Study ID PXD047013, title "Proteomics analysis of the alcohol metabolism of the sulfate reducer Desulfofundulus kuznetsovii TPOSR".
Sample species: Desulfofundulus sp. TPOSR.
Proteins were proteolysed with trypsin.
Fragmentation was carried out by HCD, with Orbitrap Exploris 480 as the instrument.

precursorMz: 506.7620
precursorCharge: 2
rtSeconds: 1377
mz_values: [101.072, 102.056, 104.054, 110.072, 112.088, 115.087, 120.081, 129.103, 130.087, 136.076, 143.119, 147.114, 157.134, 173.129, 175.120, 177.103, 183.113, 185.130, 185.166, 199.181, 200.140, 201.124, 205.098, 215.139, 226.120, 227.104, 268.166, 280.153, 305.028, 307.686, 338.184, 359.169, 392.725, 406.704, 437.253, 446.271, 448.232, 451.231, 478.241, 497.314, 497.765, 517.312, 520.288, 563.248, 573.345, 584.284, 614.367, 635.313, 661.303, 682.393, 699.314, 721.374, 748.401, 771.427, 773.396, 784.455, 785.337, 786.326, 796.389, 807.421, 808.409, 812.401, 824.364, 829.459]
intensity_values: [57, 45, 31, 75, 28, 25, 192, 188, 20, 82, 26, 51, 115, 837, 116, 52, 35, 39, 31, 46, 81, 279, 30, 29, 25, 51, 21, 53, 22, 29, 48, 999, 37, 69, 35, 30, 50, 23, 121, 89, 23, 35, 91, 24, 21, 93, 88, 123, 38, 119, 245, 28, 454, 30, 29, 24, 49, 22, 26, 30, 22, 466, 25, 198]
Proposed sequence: TVLDM[Oxidation]VYR
Conf.: firm
Modified residues: oxidation on M5
Elemental formula: C44H73N11O14S
Calculated mass: 1011.5059 Da
Explained intensity: 45%
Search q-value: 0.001
Order not shown by the fragments: T1-V2
Fragment assignments: 173.129 (a2), 812.401 (y6), 748.401 (y6-CH4SO), 201.124 (b2), 699.314 (y5), 175.120 (y1), 584.284 (y4), 520.288 (y4-CH4SO), 136.076 (immonium Y), 406.704 (y6(2+)), 338.184 (y2), 437.253 (y3), 183.113 (b2-H2O), 104.054 (immonium M), 112.088 (immonium R-NH3)